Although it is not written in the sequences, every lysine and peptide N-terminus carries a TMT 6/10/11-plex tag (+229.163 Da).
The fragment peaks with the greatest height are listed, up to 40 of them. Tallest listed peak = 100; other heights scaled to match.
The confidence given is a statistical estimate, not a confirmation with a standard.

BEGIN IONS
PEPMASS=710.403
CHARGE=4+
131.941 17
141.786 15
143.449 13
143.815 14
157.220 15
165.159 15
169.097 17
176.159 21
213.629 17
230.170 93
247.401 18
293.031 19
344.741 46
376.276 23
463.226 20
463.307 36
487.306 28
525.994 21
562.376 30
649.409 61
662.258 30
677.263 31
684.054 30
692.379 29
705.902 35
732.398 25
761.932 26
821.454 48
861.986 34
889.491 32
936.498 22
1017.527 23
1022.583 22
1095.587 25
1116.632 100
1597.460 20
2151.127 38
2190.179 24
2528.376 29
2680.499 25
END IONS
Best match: TKPSEDSLSEQKGDSVSK
Estimated confidence: near certain
Formula: C110[13C]16H212N26[15N]4O42 | Theoretical neutral mass: 2837.5794 Da | Intensity explained: 52% | Protein match: diamine N-acetyltransferase (FXR2, A0A8I3S3X5) | Species: Canis lupus | Measured neutral mass: 2837.583 Da
Interpreted peaks: 230.170 intact tag, 344.741 b2 2+, 376.276 y1, 463.307 y2, 562.376 y3, 649.409 y4, 705.902 precursor-H2O 4+, 761.932 y10 2+, 821.454 y6, 861.986 y12 2+, 1095.587 b14 2+, 1116.632 b6, 2151.127 y16, 2190.179 b14

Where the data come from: The sample under study is from Canis lupus familiaris. Sample conditions: strain: MDCK-II. Enzymatic digestion was performed using trypsin. Mass spectrometer: Orbitrap Fusion Lumos.